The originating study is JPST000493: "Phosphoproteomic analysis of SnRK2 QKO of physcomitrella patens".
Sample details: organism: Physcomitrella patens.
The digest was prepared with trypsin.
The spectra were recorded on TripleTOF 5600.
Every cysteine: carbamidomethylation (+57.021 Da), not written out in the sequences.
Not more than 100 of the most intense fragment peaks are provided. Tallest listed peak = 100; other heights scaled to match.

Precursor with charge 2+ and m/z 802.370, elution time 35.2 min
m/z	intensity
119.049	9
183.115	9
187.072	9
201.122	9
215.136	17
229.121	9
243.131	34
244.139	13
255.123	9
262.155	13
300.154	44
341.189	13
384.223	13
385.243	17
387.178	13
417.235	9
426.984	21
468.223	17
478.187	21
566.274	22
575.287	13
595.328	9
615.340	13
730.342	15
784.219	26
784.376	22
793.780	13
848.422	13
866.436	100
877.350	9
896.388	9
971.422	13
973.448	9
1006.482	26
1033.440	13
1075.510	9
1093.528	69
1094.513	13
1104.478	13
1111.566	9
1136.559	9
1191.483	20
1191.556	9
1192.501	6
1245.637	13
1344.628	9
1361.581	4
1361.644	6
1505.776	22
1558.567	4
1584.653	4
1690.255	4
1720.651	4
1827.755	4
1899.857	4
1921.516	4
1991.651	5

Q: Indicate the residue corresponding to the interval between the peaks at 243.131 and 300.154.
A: The distance between the peaks is 57.023, which fits the residue mass of glycine (G), 57.021.

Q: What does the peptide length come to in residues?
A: Peptide length = 15 residues.

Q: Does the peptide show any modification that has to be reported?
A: Yes, as follows: phosphorylation on S7.

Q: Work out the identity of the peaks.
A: 262.155 y2+ +SR; 595.328 y5+ +GYL; 866.436 y8+ +PSS; 1033.440 y9+ +S[Phospho]; 1104.478 y10+ +A; 1191.483 y11+ +S; 243.131 b2+ +LE; 300.154 b3+ +G; 244.139 y2-H2O+; 848.422 y8-H2O+; 468.223 y9-H3PO4++; 1006.482 y10-H3PO4+; 1093.528 y11-H3PO4+; 215.136 a2+; 187.072 int EG; 201.122 int IS

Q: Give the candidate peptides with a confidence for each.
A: LEGISAS[Phospho]PSSGYLSR
Estimated confidence: very strong, 98%

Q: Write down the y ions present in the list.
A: y2, y5, y8, y9, y10 and y11.

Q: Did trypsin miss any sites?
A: Zero missed sites.

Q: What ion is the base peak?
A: m/z 866.436 is y8+: the last 8 residues (PSSGYLSR), charge 1+.

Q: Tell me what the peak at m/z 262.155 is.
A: Assignment for m/z 262.155: y2+, i.e. the last 2 residues (SR), charge 1+.